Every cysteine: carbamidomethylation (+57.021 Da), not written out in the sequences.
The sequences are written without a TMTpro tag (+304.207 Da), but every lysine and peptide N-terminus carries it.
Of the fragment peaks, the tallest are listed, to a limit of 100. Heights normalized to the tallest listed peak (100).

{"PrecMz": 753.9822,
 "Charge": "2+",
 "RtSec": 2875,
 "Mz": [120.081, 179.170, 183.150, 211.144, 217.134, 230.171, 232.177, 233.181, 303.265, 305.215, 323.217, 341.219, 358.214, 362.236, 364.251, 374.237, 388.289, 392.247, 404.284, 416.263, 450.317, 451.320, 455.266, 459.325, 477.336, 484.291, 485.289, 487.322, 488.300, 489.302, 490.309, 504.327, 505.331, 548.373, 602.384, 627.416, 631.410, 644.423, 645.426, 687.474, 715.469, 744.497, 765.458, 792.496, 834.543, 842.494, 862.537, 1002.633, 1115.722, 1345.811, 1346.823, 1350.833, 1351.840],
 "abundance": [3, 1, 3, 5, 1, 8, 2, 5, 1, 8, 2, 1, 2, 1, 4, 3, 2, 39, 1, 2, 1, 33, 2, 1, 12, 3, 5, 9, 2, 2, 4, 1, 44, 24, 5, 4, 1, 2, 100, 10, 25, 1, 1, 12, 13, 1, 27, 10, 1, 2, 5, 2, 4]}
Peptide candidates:
1. SLPLFPPK | 99%
PTMs: only the fixed ones
Formula: C61[13C]14H121N11[15N]4O16
Protein match: CapZ-interacting protein (RCSD1, Q6JBY9)
Location: 50-57
Taxon: Homo sapiens
Observed mass: 1505.950 Da
Termini: one end was not made by the enzyme
Residues the ladder does not order: none
Peak annotations:
120.081: immonium F
183.150: int LP-CO
211.144: int LP
305.215: intact tag
358.214: int PLF
364.251: a1+
392.247: b1+
451.320: y1+
455.266: int PLFP
477.336: a2+
487.322: b2-H2O+
505.331: b2+
548.373: y2+
602.384: b3+
627.416: y3-H2O+
645.426: y3+
687.474: a4+
715.469: b4+
792.496: y4+
834.543: a5+
862.537: b5+
1002.633: y6+
1115.722: y7+

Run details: Species sampled: Homo sapiens. Proteolytic enzyme: trypsin. The spectra come from Q Exactive HF, and fragmentation was by HCD.